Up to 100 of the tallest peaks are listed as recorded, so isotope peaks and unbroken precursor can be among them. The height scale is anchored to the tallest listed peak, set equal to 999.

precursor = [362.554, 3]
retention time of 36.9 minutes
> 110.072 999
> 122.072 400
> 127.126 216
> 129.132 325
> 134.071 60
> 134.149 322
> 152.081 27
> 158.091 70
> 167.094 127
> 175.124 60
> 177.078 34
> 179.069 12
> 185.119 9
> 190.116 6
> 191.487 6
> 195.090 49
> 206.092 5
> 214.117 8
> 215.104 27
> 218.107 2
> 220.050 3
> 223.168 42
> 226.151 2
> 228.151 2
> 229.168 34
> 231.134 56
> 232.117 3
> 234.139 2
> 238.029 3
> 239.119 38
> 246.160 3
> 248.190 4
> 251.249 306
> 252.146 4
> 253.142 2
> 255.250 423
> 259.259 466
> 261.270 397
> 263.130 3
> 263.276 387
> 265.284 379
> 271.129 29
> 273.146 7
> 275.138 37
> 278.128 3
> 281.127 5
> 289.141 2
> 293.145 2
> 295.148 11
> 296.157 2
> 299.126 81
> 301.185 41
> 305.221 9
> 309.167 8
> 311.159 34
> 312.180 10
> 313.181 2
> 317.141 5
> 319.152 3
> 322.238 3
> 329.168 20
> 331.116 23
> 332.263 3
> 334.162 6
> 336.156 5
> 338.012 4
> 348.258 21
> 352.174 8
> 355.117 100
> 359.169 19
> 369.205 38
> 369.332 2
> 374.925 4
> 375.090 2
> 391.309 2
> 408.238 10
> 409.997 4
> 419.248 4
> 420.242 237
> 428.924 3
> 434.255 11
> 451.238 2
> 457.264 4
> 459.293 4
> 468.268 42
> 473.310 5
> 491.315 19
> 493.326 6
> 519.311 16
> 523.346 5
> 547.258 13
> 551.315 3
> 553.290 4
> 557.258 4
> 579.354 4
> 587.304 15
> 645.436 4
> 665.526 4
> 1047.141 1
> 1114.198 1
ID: [TMTpro]-DVVVGHR
Match probability: 90%
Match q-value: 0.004
Observed mass: 1084.640 Da
Stretches of unproven order: H6-R7
Fragment matches:
  312.180 y2
  369.205 y3
  468.268 y4
  420.242 b1
  519.311 b2
  158.091 y1-17
  295.148 y2-17
  352.174 y3-17
  451.238 y4-17
  491.315 a2
  110.072 imm(H)
  127.126 reporter ion
  129.132 reporter ion
  134.149 reporter ion
  313.181 y2 13C

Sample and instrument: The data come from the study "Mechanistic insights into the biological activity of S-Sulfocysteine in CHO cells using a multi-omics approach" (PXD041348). Species sampled: Cricetulus griseus. Sample details: run type: fraction series; strain: CHO-K1 GS; material: cells; extract: tryptic peptides, high pH reversed-phase fraction; fraction: fraction 2. Digestion protease: trypsin. Data acquired on timsTOF Pro.